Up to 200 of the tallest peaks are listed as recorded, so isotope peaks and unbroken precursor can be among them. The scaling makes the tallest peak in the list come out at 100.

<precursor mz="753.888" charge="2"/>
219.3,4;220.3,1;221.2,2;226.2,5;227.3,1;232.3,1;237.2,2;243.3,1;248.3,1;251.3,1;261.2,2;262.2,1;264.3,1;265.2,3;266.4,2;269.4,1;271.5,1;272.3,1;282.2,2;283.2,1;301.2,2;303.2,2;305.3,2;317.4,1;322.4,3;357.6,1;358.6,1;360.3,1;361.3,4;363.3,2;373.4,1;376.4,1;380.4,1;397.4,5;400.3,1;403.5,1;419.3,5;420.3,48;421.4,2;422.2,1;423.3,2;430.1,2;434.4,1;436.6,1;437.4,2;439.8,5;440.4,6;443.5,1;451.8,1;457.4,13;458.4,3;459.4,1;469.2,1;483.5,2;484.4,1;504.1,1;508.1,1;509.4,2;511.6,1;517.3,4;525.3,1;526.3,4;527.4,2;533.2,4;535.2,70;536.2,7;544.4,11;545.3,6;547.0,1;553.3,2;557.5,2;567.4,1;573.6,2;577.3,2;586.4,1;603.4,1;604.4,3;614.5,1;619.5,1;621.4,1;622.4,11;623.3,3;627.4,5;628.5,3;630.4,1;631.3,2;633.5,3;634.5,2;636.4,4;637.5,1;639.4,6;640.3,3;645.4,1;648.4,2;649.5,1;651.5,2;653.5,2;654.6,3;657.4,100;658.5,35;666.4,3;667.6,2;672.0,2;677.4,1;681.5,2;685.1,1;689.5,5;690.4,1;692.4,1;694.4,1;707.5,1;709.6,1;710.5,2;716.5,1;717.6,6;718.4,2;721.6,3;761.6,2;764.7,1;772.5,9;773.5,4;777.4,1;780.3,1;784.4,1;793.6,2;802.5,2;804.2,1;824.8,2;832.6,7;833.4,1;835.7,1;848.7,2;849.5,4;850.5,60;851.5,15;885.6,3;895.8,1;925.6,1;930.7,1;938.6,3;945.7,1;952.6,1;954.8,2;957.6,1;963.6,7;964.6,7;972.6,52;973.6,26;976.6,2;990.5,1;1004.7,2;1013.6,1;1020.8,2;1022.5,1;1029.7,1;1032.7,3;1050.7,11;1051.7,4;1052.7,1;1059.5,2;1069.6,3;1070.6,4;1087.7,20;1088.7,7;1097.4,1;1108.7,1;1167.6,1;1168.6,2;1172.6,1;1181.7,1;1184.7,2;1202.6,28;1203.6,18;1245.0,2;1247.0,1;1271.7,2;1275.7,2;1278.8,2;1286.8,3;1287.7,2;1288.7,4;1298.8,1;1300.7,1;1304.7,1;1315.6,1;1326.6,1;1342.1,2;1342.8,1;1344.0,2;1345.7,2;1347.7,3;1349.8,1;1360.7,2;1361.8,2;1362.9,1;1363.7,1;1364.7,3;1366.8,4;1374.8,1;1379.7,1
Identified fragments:
  457.4 y4
  544.4 y5 +S
  657.4 y6 +L
  772.5 y7 +D
  885.6 y8 +L
  972.6 y9 +S
  1087.7 y10 +D
  420.3 b1 +[iTRAQ8plex]-D
  535.2 b2 +D
  622.4 b3 +S
  850.5 b5 +LD
  963.6 b6 +L
  1050.7 b7 +S
  1275.7 b9 +PQ
  440.4 y4-NH3
  526.3 y5-H2O
  639.4 y6-H2O
  1069.6 y10-H2O
  1070.6 y10-NH3
  517.3 b2-H2O
  604.4 b3-H2O
  717.6 b4-H2O
  832.6 b5-H2O
  1032.7 b7-H2O
  421.4 b1 13C
  458.4 y4 13C
  536.2 b2 13C
  623.3 b3 13C
  640.3 y6-H2O 13C
  658.5 y6 13C
  718.4 b4-H2O 13C
  773.5 y7 13C
  833.4 b5-H2O 13C
  851.5 b5 13C
  973.6 y9 13C
  1051.7 b7 13C
  1088.7 y10 13C
Top hit: [iTRAQ8plex]-DDSLDLSPQGR [99%]
Matched intensity: 63%
Bonds covered: 8 of 10
Residues whose order the peaks leave open: P8-Q9, G10-R11

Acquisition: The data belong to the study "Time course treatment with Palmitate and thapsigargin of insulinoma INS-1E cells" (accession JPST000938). The origin of the sample is Rattus rattus. Sample details: material: INS-1E insulinoma cells; strain: INS-1E. The digest was prepared with trypsin. Fragmentation was carried out by CID, with LTQ Orbitrap Velos as the instrument. MS2 resolution: low (0.5 m/z tolerance).